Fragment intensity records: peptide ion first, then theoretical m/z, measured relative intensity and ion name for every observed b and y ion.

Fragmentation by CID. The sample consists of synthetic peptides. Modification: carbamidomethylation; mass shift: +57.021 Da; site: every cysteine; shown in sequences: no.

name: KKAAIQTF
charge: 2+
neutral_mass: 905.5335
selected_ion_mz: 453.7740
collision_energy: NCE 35
mz_values: [166.086, 257.197, 267.134, 328.234, 371.235, 395.193, 399.271, 512.355, 640.414, 650.351, 741.462, 778.446]
intensity_values: [0.71, 0.35, 0.88, 0.24, 1.00, 0.29, 0.24, 0.53, 0.94, 0.12, 0.41, 0.18]
ann: ["y1", "b2", "y2", "b3", "b7 2+", "y3", "b4", "b5", "b6", "y6", "b7", "y7"]

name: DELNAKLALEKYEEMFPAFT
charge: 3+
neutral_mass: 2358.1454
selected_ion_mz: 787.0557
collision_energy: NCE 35
mz_values: [267.134, 435.224, 543.241, 582.292, 671.336, 694.875, 696.313, 713.333, 752.855, 759.396, 823.917, 842.375, 855.457, 889.438, 962.972, 968.541, 1011.498, 1047.017, 1097.584, 1120.551, 1122.567, 1225.679]
intensity_values: [0.06, 0.31, 0.04, 0.16, 0.02, 0.04, 0.02, 0.04, 0.06, 0.22, 0.08, 0.04, 0.06, 0.59, 1.00, 0.08, 0.06, 0.86, 0.16, 0.53, 0.08, 0.02]
ann: ["y2", "y4", "b5", "y5", "b6", "b12 2+", "y11 2+", "y6", "y12 2+", "b13 2+", "b14 2+", "y7", "b8", "b15 2+", "b16 2+", "b9", "b17 2+", "b18 2+", "b10", "b19 2+", "y19 2+", "b11"]

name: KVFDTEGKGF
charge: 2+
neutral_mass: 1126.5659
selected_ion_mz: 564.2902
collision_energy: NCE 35
mz_values: [223.108, 228.171, 351.203, 375.239, 408.224, 450.709, 453.240, 481.751, 490.266, 500.243, 537.267, 591.314, 638.314, 720.356, 753.341, 777.378, 900.410, 905.473, 962.494, 999.478]
intensity_values: [0.10, 0.13, 0.06, 0.06, 0.19, 0.35, 0.06, 0.42, 1.00, 0.23, 0.39, 0.06, 0.35, 0.23, 0.23, 0.16, 0.61, 0.32, 0.06, 0.45]
ann: ["y2", "b2", "y3", "b3", "y4", "y8 2+", "b8 2+", "b9 2+", "b4", "y9 2+", "y5", "b5", "y6", "b6", "y7", "b7", "y8", "b8", "b9", "y9"]

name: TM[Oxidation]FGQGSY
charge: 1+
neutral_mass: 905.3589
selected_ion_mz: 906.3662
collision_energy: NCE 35
mz_values: [396.159, 453.180, 454.193, 511.215, 581.239, 638.260, 658.283, 725.292, 805.319]
intensity_values: [0.06, 0.03, 0.08, 0.10, 0.30, 0.12, 1.00, 0.29, 0.02]
ann: ["b3", "b4", "y4", "y5", "b5", "b6", "y6", "b7", "y7"]

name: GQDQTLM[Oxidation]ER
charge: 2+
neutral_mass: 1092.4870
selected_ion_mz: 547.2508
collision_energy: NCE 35
mz_values: [175.119, 186.087, 282.644, 301.114, 304.162, 397.197, 429.173, 451.197, 454.711, 518.740, 530.221, 564.281, 643.305, 665.329, 790.340, 793.387, 908.414, 919.383]
intensity_values: [0.10, 0.16, 0.02, 0.13, 0.19, 0.03, 0.13, 0.35, 0.13, 0.06, 1.00, 0.26, 0.15, 0.40, 0.10, 0.24, 0.55, 0.08]
ann: ["y1", "b2", "y4 2+", "b3", "y2", "y6 2+", "b4", "y3", "y7 2+", "y8 2+", "b5", "y4", "b6", "y5", "b7", "y6", "y7", "b8"]

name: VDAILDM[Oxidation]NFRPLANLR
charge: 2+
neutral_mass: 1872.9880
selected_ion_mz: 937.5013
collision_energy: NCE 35
mz_values: [399.224, 473.283, 493.798, 586.367, 624.338, 627.335, 681.851, 683.420, 738.393, 793.903, 830.454, 839.521, 850.445, 887.967, 888.413, 986.589, 1035.482, 1100.632, 1191.583, 1247.668, 1288.635, 1362.695, 1401.719, 1586.800, 1699.884]
intensity_values: [0.02, 0.02, 0.01, 0.03, 0.42, 0.02, 0.03, 0.22, 0.03, 0.01, 1.00, 0.02, 0.02, 0.03, 0.05, 0.01, 0.01, 0.01, 0.07, 0.02, 0.05, 0.02, 0.03, 0.02, 0.03]
ann: ["b4", "y4", "y8 2+", "y5", "y10 2+", "b6", "y11 2+", "y6", "y12 2+", "b14 2+", "y14 2+", "y7", "b15 2+", "y15 2+", "b8", "y8", "b9", "y9", "b10", "y10", "b11", "y11", "b12", "b14", "b15"]

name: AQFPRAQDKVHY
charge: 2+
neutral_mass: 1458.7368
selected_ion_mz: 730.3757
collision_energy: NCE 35
mz_values: [319.140, 347.171, 418.208, 546.303, 557.294, 571.309, 600.325, 630.828, 639.839, 661.330, 671.362, 694.857, 799.421, 914.448, 1042.543, 1113.580, 1141.611, 1260.648]
intensity_values: [0.18, 0.02, 0.04, 0.13, 0.04, 0.02, 0.02, 0.07, 1.00, 0.01, 0.01, 0.01, 0.02, 0.31, 0.11, 0.06, 0.28, 0.01]
ann: ["y2", "b3", "y3", "y4", "y9 2+", "b10 2+", "b5", "y10 2+", "b11 2+", "y5", "b6", "y11 2+", "b7", "b8", "b9", "y9", "b10", "y10"]

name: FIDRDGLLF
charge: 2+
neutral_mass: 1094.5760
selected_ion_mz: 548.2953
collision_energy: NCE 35
mz_values: [166.086, 261.160, 266.648, 279.170, 376.187, 392.254, 409.214, 418.219, 449.276, 465.756, 474.761, 532.288, 647.315, 704.336, 720.404, 817.420, 835.431, 930.504, 948.515]
intensity_values: [0.25, 0.08, 0.02, 0.25, 0.04, 0.09, 0.21, 0.02, 0.02, 1.00, 0.07, 0.07, 0.04, 0.06, 0.04, 0.77, 0.33, 0.97, 0.02]
ann: ["y1", "b2", "b4 2+", "y2", "b3", "y3", "b7 2+", "y7 2+", "y4", "b8 2+", "y8 2+", "b4", "b5", "b6", "y6", "b7", "y7", "b8", "y8"]

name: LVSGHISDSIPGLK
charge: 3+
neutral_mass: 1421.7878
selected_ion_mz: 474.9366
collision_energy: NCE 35
mz_values: [213.160, 414.271, 533.798, 605.825, 607.356, 655.359, 816.446]
intensity_values: [0.07, 0.03, 0.01, 1.00, 0.01, 0.06, 0.01]
ann: ["b2", "y4", "y10 2+", "y12 2+", "b6", "y13 2+", "y8"]

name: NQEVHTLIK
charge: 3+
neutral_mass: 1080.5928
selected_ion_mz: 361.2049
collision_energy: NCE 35
mz_values: [130.602, 147.113, 237.668, 243.109, 260.197, 304.643, 306.197, 355.167, 355.732, 372.151, 373.281, 411.709, 420.253, 468.251, 471.220, 474.329, 484.282, 608.279, 611.388, 822.410]
intensity_values: [0.06, 0.12, 0.11, 0.41, 0.31, 0.11, 0.50, 0.04, 0.03, 0.26, 0.06, 1.00, 0.94, 0.05, 0.02, 0.23, 0.46, 0.02, 0.04, 0.02]
ann: ["y2 2+", "y1", "y4 2+", "b2", "y2", "b5 2+", "y5 2+", "b6 2+", "y6 2+", "b3", "y3", "b7 2+", "y7 2+", "b8 2+", "b4", "y4", "y8 2+", "b5", "y5", "b7"]